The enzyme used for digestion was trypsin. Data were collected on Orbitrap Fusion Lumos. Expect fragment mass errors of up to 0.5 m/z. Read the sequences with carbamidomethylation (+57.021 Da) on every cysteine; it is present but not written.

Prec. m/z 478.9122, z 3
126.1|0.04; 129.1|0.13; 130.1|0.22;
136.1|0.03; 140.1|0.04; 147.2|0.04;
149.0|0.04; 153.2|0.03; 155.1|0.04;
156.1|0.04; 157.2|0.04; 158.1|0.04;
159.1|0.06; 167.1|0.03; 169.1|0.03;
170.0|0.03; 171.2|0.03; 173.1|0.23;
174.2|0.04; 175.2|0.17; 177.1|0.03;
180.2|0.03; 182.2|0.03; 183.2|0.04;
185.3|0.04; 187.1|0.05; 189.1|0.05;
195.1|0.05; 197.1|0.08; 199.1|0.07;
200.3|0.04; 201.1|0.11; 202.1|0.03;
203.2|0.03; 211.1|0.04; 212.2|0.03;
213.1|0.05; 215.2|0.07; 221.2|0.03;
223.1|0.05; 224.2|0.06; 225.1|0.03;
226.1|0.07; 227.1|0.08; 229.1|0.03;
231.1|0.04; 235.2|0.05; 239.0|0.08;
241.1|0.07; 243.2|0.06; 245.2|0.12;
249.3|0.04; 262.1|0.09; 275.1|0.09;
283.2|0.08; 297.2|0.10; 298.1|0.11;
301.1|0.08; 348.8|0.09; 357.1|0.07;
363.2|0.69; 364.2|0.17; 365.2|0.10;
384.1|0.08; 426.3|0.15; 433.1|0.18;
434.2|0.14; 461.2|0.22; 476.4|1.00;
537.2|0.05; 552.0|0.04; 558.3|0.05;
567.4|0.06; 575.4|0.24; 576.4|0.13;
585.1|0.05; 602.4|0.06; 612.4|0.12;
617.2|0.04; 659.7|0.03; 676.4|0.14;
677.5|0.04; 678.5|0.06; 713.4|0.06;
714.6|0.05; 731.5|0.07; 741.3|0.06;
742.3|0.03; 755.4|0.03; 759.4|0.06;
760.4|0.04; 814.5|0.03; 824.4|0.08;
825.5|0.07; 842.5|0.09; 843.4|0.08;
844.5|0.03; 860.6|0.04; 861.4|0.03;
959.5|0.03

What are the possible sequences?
{"EGKEWETVLTSR": 0.99}

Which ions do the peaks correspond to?
175.2 = y1, 262.1 = y2, 363.2 = y3, 476.4 = y4, 575.4 = y5, 676.4 = y6, 187.1 = b2, 759.4 = b6, 959.5 = b8, 157.2 = y1-H2O, 245.2 = y2-NH3, 169.1 = b2-H2O, 297.2 = b3-H2O, 426.3 = b4-H2O, 612.4 = b5-H2O, 364.2 = y3 iso1, 677.5 = y6 iso1

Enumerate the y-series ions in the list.
y1, y2, y3, y4, y5 and y6.